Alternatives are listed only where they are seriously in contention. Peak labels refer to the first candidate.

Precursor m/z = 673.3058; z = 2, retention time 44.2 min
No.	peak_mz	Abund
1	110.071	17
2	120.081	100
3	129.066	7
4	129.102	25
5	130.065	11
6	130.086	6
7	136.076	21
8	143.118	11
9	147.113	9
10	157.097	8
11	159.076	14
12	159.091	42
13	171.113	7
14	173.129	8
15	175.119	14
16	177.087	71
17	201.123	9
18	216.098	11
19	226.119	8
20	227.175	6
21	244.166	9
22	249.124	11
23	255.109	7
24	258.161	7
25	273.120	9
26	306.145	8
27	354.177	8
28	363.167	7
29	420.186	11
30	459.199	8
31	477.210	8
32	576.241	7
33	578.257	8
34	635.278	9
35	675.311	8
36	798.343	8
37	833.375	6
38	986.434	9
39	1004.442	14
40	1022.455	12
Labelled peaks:
mz,ion
120.08,immonium F
129.10,a2
136.08,immonium Y
157.10,b2
159.08,y2-H2O
177.09,y2
216.10,int. GGT
249.12,int. FT
273.12,int. GGGT
306.15,y3-H2O
354.18,b5-H2O
363.17,y4-H2O
420.19,y5-H2O
477.21,y6-H2O
578.26,y7-H2O
635.28,y8-H2O
675.31,b8-H2O
798.34,y9-H2O
833.38,b10-H2O
1004.44,b13-H2O
1022.46,b13
ID: VGGGTTGYGTGGGFTG - 60%
Measured neutral mass: 1344.597 Da

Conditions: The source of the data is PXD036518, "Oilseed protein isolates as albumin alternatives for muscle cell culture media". Experimental condition: organism: Brassica napus; material: rapeseed protein isolate; extract: alkaline extraction, acid precipitation, soluble at pH 7.2, ultrafiltration 3 kDa. Cleavage enzyme: trypsin. The spectra come from Orbitrap Exploris 480, and fragmentation was by HCD.